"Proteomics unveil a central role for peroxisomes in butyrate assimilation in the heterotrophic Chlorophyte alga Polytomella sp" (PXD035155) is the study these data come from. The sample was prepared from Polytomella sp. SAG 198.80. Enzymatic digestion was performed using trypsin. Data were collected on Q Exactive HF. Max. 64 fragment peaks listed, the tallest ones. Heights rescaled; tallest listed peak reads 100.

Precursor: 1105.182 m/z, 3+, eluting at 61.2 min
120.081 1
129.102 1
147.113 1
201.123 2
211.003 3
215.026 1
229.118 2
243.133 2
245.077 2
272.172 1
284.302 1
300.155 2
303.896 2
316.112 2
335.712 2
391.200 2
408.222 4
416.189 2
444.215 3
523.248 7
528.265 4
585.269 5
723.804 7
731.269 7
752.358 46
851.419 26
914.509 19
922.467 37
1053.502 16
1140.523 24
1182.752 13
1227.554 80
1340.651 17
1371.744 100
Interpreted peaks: 147.11 -> y1 +K | 408.22 -> y3 +NF | 523.25 -> y4 +D | 752.36 -> y6 +TQ | 851.42 -> y7 +V | 922.47 -> y8 +A | 1053.50 -> y9 +M | 1140.52 -> y10 +S | 1227.55 -> y11 +S | 1340.65 -> y12 +L | 129.10 -> y1-H2O | 391.20 -> y3-NH3 | 585.27 -> b5-H2O | 528.27 -> b9-H2O(2+) | 201.12 -> internal LS | 229.12 -> internal ID | 243.13 -> internal LE | 245.08 -> internal ED | 300.16 -> internal IDA | 316.11 -> internal DAE | 120.08 -> Imm-F
Call: EKMDVIDLEDEEIDAEVLSSMAVTQDNFK (90%)
PTMs: none | Elemental formula: C140H225N33O55S2 | Monoisotopic mass: 3312.5265 Da | Bond coverage: 10 of 28 | Protein match: Cell division cycle protein 48 (PPAR00522_LOCUS7391, A0A6U0V8L6) | Protein positions: 427-455 | Neutral mass: 3312.524 Da